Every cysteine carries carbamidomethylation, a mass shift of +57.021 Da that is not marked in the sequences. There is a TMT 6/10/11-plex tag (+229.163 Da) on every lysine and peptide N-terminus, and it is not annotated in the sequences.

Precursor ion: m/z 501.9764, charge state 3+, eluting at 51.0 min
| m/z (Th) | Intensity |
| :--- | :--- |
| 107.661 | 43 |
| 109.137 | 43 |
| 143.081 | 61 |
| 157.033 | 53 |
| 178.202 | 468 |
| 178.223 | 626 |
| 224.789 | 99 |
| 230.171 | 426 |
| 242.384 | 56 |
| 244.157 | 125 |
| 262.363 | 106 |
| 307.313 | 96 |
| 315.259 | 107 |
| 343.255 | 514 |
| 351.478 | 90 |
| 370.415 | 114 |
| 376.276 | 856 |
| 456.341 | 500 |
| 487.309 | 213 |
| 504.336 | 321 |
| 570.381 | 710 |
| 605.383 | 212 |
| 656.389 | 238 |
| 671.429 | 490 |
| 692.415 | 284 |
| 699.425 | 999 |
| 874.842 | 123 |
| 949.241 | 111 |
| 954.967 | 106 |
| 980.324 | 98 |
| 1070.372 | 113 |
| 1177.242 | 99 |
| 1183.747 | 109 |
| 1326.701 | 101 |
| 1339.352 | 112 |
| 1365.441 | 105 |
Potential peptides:
#1 LINELSTQK [0.99]
PTMs: only the fixed ones; Molecular formula: C61[13C]8H120N14[15N]2O20; Monoisotopic mass: 1502.9074 Da; Precursor error: -0.0 ppm; Share of listed intensity explained: 64%; Bonds covered: 8 of 8; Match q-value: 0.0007; Protein match: Myosin-4 (Myh4, Q5SX39); Location: 1273-1281; Species: Mus musculus; Precursor neutral mass: 1502.907 Da; Order taken from the database: none
Matched peaks:
699.425 b4
376.276 y1
570.381 b3
343.255 b1
456.341 b2
671.429 a4
230.171 whole tag
504.336 y2
692.415 y4
487.309 y2-NH3
605.383 y3
244.157 y2-NH3++
315.259 a1

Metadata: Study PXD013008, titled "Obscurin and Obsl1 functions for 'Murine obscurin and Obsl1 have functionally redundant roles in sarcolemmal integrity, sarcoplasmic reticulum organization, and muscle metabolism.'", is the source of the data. The sample comes from Mus musculus. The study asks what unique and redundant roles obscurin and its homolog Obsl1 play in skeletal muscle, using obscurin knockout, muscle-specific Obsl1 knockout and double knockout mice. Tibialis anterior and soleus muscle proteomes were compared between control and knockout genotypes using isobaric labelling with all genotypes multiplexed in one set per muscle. Conditions of this sample: run type: fraction series; material: tibialis anterior muscle. Peptides were produced with trypsin as the protease. The spectra come from LTQ Orbitrap Elite, and fragmentation was by HCD.